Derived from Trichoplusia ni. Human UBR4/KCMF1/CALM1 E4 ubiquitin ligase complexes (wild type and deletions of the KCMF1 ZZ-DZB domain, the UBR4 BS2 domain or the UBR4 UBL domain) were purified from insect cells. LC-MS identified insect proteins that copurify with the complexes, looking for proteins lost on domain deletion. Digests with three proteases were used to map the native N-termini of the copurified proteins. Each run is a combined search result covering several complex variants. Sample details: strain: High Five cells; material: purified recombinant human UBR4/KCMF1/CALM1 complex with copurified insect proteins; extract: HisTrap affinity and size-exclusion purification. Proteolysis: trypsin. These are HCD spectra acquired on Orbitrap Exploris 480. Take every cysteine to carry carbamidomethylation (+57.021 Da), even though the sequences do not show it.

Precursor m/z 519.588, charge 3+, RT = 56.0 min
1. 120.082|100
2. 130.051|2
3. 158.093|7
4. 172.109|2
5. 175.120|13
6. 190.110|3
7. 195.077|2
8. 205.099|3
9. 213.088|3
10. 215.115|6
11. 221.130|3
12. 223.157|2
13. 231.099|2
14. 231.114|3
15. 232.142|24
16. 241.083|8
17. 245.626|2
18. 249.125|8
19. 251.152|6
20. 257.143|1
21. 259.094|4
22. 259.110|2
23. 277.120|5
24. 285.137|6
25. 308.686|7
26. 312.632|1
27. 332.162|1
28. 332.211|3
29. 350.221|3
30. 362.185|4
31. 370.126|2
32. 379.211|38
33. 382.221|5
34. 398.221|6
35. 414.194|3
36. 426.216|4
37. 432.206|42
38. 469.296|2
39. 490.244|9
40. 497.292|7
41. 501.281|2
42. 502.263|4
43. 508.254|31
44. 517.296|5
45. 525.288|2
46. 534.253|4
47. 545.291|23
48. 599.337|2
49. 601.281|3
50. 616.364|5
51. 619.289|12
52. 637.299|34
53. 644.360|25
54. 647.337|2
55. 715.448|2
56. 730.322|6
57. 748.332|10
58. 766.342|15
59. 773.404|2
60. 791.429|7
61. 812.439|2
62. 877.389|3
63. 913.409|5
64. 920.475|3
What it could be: {"FFHLVFEEEFGR": "99%"}
Modified residues: none; Molecular formula: C76H101N17O19; Cleavages seen: 9 of 11; Taxon: Trichoplusia ni; Precursor neutral mass: 1555.742 Da; Stretches of unproven order: F1-H3
Peaks accounted for:
imm(F): 120.08
y1-NH3: 158.09
y1: 175.12
y3++: 190.11
int(FG): 205.10
y2-NH3: 215.12
int(HL-CO): 223.16
int(EE-CO): 231.10
y2: 232.14
int(EE-H2O): 241.08
y4-H2O++: 245.63
int(FE-CO): 249.13
int(HL): 251.15
int(FH-CO): 257.14
int(EE): 259.09
int(FE-H2O): 259.11
int(FE): 277.12
int(FH): 285.14
int(HLV): 350.22
y3-NH3: 362.19
y3: 379.21
int(FHL): 398.22
b3-H2O: 414.19
b3: 432.21
y4-H2O: 490.24
int(FHLV): 497.29
y4: 508.25
a4: 517.30
b4: 545.29
a5: 616.36
y5-H2O: 619.29
y5: 637.30
b5: 644.36
y6-H2O: 748.33
y6: 766.34
b6: 791.43
y7: 913.41
b7: 920.48